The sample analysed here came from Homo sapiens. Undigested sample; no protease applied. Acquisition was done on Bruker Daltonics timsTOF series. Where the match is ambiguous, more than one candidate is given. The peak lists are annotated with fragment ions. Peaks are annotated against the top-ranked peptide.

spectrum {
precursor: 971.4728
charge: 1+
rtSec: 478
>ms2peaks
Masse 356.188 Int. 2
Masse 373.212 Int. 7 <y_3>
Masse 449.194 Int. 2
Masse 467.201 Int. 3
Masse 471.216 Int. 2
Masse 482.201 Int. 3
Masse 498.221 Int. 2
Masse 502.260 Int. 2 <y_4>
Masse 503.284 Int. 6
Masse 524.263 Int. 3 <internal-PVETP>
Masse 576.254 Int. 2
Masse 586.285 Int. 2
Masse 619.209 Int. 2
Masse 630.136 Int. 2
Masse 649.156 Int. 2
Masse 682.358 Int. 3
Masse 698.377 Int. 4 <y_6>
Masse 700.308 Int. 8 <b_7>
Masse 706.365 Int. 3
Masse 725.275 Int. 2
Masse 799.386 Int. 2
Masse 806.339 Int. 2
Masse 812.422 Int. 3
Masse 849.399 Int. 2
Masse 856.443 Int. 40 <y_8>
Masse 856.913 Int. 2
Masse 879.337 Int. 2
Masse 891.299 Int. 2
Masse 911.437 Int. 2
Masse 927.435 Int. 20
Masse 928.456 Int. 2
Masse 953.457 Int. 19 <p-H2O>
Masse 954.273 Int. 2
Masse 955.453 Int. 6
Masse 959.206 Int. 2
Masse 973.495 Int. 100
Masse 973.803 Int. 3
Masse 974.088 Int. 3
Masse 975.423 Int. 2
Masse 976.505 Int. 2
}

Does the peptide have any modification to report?
No reportable modification.

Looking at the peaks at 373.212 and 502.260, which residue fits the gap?
Peak-to-peak difference 129.048; matches glutamate (E), residue mass 129.043.

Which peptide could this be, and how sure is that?
- DSAPVETPR - confident, 99%

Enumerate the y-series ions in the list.
y3, y4, y6 and y8.

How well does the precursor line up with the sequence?
Error in ppm: -6.6 (calculated m/z 971.4793).